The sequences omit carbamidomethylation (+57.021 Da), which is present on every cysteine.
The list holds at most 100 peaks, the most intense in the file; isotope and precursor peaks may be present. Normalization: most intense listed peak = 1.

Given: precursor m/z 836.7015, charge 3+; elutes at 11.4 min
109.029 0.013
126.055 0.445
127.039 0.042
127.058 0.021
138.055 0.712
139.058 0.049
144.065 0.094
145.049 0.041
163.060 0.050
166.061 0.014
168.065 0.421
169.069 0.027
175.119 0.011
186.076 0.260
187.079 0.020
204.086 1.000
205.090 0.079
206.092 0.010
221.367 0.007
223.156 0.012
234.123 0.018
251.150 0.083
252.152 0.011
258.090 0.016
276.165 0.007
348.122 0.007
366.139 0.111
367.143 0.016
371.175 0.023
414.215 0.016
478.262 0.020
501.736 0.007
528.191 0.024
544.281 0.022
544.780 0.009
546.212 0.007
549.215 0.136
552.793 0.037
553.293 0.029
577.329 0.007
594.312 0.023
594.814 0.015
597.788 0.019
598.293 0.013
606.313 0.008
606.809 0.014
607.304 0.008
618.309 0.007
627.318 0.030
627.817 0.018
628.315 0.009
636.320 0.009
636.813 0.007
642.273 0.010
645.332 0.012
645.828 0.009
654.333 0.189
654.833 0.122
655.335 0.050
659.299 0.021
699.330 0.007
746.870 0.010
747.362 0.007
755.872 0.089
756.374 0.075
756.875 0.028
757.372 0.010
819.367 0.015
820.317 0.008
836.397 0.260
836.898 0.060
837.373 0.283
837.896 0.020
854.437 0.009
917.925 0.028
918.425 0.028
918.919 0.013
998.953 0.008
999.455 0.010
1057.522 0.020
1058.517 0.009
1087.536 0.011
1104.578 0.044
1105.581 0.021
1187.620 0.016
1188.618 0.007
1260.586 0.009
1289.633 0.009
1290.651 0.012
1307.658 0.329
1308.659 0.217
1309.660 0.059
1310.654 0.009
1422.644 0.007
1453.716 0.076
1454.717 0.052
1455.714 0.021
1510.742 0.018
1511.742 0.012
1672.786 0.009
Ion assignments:
138.055 → ox HexNAc fragment
139.058 → ox HexNAc fragment+i
144.065 → ox HexNAc fragment
168.065 → ox HexNAc-2H2O
169.069 → ox HexNAc-2H2O+i
175.119 → y(1)
186.076 → ox HexNAc-H2O
187.079 → ox HexNAc-H2O+i
204.086 → ox HexNAc
205.090 → ox HexNAc+i
206.092 → ox HexNAc+2i
223.156 → a(2)
251.150 → b(2)
252.152 → b(2)+i
366.139 → ox HexHexNAc
367.143 → ox HexHexNAc+i
414.215 → b(3)
478.262 → y(4)
528.191 → ox Hex2HexNAc
552.793 → Y0(2+)
553.293 → Y0(2+)+i
627.318 → b(5)
628.315 → b(5)+i
654.333 → Y1(2+)
654.833 → Y1(2+)+i
655.335 → Y1(2+)+2i
755.872 → Y2(2+)
756.374 → Y2(2+)+i
756.875 → Y2(2+)+2i
757.372 → Y2(2+)+3i
917.925 → Y4(2+)
918.425 → Y4(2+)+i
918.919 → Y4(2+)+2i
1104.578 → Y0
1105.581 → Y0+i
1307.658 → Y1
1308.659 → Y1+i
1309.660 → Y1+2i
1310.654 → Y1+3i
1453.716 → Y1+Fuc
1454.717 → Y1+Fuc+i
1455.714 → Y1+Fuc+2i
1510.742 → Y2
1511.742 → Y2+i
Peptide: LHYN(+1403.51)VTTTR (prob. 90%)
Chemical formula: C102H166N18O54
Theoretical neutral mass: 2507.0797 Da
Precursor error: +1.2 ppm
Explained intensity: 71%
Source protein: Maternal embryonic leucine zipper kinase (MELK, Q14680)
Taxon: Homo sapiens
Neutral mass: 2507.083 Da
Residues the ladder does not order: L1-H2, N4-V5

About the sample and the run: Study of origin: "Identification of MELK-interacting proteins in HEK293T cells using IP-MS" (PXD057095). The specimen is from Homo sapiens. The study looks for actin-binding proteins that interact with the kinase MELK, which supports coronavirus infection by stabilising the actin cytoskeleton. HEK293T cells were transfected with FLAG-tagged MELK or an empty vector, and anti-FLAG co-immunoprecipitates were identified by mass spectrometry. The proteins underwent trypsin digestion. Instrument: Q Exactive HF; fragmentation: HCD.